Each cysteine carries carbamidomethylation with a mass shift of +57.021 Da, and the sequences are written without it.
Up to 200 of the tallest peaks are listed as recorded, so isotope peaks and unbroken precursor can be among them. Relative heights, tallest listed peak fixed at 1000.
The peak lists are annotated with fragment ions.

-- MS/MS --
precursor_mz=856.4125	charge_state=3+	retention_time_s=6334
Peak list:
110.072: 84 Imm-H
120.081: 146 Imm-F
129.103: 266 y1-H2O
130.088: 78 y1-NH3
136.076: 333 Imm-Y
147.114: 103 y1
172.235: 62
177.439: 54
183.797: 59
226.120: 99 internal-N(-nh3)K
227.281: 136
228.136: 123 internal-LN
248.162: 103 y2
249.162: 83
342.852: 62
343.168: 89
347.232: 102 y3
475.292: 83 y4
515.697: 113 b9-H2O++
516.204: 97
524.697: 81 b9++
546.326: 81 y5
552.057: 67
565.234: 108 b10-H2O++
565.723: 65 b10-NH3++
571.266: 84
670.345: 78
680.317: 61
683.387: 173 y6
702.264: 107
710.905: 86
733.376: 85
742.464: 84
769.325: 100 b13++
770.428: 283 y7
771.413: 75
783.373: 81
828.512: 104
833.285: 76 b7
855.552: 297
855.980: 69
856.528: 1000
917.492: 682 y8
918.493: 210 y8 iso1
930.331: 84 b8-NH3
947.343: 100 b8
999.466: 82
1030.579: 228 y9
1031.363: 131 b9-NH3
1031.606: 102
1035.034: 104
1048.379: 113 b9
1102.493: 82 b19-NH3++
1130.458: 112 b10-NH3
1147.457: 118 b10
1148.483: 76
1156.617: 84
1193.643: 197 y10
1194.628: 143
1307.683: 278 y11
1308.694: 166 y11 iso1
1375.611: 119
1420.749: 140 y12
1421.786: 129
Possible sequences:
1) EEN(-nh3)KSDM(ox)NTVLNYIFSHAQVTK (unlikely, 35%)
2) EENKSDM(ox)N(-nh3)TVLNYIFSHAQVTK (unlikely, 35%)
Localization is not certain.
Neutral mass: 2566.216 Da

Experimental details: The material is from Homo sapiens. Sample conditions: material: RNA pull-down eluate; treatment: bait: biotinylated antisense HILPS RNA (control). The peptides result from digestion with trypsin. Spectra were recorded on Q Exactive using HCD fragmentation.